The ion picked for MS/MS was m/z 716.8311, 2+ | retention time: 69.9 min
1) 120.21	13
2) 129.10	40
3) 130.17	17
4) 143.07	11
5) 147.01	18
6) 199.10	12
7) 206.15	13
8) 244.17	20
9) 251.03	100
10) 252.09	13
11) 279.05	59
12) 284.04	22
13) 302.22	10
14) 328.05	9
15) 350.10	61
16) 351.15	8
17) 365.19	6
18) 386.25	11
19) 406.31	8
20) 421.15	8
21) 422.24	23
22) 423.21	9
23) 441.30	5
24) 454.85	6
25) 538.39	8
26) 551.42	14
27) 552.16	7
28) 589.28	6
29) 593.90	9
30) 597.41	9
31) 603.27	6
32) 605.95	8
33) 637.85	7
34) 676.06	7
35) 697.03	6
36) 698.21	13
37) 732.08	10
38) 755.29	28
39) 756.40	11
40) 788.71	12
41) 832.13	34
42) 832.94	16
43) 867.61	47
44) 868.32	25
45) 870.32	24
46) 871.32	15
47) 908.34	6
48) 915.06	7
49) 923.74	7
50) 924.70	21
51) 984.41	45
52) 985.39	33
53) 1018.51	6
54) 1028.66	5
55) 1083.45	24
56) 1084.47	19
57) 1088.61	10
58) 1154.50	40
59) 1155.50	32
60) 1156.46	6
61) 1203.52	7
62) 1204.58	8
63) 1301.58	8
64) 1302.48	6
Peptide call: MFAVNDGFEGFAK 99%
Elemental formula: C66H93N15O19S
Calculated mass: 1431.6493 Da
Bond coverage: 11 of 12
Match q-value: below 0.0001
Neutral mass: 1431.648 Da
Residues whose order the peaks leave open: F11-A12
Assigned peaks:
1) 120.21	13 <imm(F)>
2) 129.10	40 <y1-H2O+>
3) 130.17	17 <?>
4) 143.07	11 <?>
5) 147.01	18 <y1+>
6) 199.10	12 <?>
7) 206.15	13 <?>
8) 244.17	20 <?>
9) 251.03	100 <a2+>
10) 252.09	13 <?>
11) 279.05	59 <b2+>
12) 284.04	22 <?>
13) 302.22	10 <?>
14) 328.05	9 <?>
15) 350.10	61 <b3+>
16) 351.15	8 <b3+ isotope>
17) 365.19	6 <y3+>
18) 386.25	11 <?>
19) 406.31	8 <?>
20) 421.15	8 <a4+>
21) 422.24	23 <y4+>
22) 423.21	9 <y4+ isotope>
23) 441.30	5 <?>
24) 454.85	6 <?>
25) 538.39	8 <?>
26) 551.42	14 <y5+>
27) 552.16	7 <?>
28) 589.28	6 <?>
29) 593.90	9 <?>
30) 597.41	9 <?>
31) 603.27	6 <?>
32) 605.95	8 <?>
33) 637.85	7 <?>
34) 676.06	7 <?>
35) 697.03	6 <?>
36) 698.21	13 <y6+>
37) 732.08	10 <?>
38) 755.29	28 <y7+>
39) 756.40	11 <y7+ isotope>
40) 788.71	12 <?>
41) 832.13	34 <?>
42) 832.94	16 <?>
43) 867.61	47 <?>
44) 868.32	25 <?>
45) 870.32	24 <y8+>
46) 871.32	15 <y8+ isotope>
47) 908.34	6 <?>
48) 915.06	7 <?>
49) 923.74	7 <?>
50) 924.70	21 <?>
51) 984.41	45 <y9+>
52) 985.39	33 <y9+ isotope>
53) 1018.51	6 <?>
54) 1028.66	5 <?>
55) 1083.45	24 <y10+>
56) 1084.47	19 <y10+ isotope>
57) 1088.61	10 <?>
58) 1154.50	40 <y11+>
59) 1155.50	32 <y11+ isotope>
60) 1156.46	6 <?>
61) 1203.52	7 <?>
62) 1204.58	8 <?>
63) 1301.58	8 <y12+>
64) 1302.48	6 <y12+ isotope>

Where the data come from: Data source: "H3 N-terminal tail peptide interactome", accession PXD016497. Sample source (organism): Xenopus laevis. Proteins were proteolysed with trypsin. Fragment spectra were generated by HCD and measured on Orbitrap Fusion. Fragment masses are of low resolution, good to about 0.5 m/z.